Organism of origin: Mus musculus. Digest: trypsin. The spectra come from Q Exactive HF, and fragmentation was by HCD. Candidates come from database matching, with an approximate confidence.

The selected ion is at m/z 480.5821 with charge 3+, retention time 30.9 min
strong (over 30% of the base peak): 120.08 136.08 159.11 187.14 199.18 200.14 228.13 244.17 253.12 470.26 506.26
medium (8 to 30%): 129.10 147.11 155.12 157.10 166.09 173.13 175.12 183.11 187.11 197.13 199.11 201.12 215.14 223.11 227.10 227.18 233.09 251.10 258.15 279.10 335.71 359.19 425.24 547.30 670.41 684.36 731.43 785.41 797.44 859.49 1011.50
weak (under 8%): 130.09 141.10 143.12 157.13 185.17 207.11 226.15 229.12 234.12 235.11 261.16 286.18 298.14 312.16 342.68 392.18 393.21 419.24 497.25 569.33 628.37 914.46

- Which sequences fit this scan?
  SVELPETHQMLR (confidence 0.99)

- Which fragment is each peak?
  159.11 [a2]; 175.12 [y1]; 187.11 [b2]; 298.14 [b3-H2O]; 342.68 [y5^2]; 393.21 [y6^2]; 419.24 [y3]; 497.25 [y8-H2O^2]; 506.26 [y8^2]; 547.30 [y4]; 684.36 [y5]; 785.41 [y6]; 914.46 [y7]; 1011.50 [y8]